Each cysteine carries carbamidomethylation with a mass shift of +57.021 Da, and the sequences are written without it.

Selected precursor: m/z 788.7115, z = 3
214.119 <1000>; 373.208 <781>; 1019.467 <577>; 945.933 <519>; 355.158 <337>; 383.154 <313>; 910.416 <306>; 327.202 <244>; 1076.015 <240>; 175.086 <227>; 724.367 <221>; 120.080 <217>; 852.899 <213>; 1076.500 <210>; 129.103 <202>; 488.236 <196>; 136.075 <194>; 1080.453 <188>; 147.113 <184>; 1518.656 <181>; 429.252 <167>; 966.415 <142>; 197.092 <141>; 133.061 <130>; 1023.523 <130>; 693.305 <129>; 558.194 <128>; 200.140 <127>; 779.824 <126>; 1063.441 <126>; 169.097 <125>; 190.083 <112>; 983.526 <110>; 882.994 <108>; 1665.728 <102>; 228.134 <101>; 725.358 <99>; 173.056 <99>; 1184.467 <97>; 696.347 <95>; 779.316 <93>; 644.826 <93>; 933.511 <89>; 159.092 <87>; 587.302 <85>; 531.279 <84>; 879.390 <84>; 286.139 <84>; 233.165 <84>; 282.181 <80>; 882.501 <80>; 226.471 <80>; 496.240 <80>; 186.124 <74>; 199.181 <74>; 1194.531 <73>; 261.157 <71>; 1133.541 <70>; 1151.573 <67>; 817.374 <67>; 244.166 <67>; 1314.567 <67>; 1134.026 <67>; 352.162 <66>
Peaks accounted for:
ion	m/z
y_1 +K	147.113
y_3 +PE	373.208
y_4 +D	488.236
y_5 +V	587.302
y_6 +H	724.367
y_8 +WI	1023.523
y_9 +Q	1151.573
y_10²⁺ +H	644.826
y_13²⁺ +TED	817.374
y_14²⁺ +A	852.899
y_15²⁺ +D	910.416
y_16²⁺ +A	945.933
y_17²⁺ +F	1019.467
y_18²⁺ +L	1076.015
b_2 +VN	214.119
b_3 +L	327.202
b_10	1076.500
y_1-H2O	129.103
b_2-NH3	197.092
a_2	186.124
int(NL-CO)	200.140
int(NL)	228.134
int(LF-CO)	233.165
int(LF)	261.157
int(HVD)	352.162
immonium F	120.080
immonium W	159.092
Suggested sequence: VNLFADATEDHQWIHVDPEK
Certainty: 99%
Lower-ranked matches: n/a
PTMs: none; Monoisotopic mass: 2363.1182 Da; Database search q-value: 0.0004

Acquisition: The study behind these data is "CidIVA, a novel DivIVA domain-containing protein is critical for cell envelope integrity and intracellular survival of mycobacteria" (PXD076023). Sample details: organism: Mycobacterium smegmatis; material: cell lysate immunoprecipitate; treatment: anti-FLAG pull-down; time: 12 h growth. The protease used was trypsin. Instrument and fragmentation method: orbitrap, HCD.